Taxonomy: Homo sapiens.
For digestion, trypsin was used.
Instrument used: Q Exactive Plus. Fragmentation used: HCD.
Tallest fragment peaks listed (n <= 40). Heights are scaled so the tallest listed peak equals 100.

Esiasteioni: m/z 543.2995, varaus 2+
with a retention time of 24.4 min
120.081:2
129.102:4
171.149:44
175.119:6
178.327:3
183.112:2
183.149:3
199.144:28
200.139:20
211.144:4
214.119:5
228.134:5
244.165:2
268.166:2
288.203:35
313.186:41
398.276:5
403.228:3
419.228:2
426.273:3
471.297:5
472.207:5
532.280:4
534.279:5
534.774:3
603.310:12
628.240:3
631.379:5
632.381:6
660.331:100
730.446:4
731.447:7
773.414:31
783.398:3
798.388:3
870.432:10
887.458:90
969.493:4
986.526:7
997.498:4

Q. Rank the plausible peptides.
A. {"VVNIGAEDLR": 0.99}

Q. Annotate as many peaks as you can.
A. 171.149 [a2] | 175.119 [y1] | 199.144 [b2] | 200.139 [internal-NI-CO] | 214.119 [internal-VN] | 228.134 [internal-NI] | 288.203 [y2] | 313.186 [b3] | 398.276 [a4] | 403.228 [y3] | 426.273 [b4] | 603.310 [y5] | 660.331 [y6] | 773.414 [y7] | 870.432 [y8-NH3] | 887.458 [y8] | 969.493 [y9-NH3] | 986.526 [y9]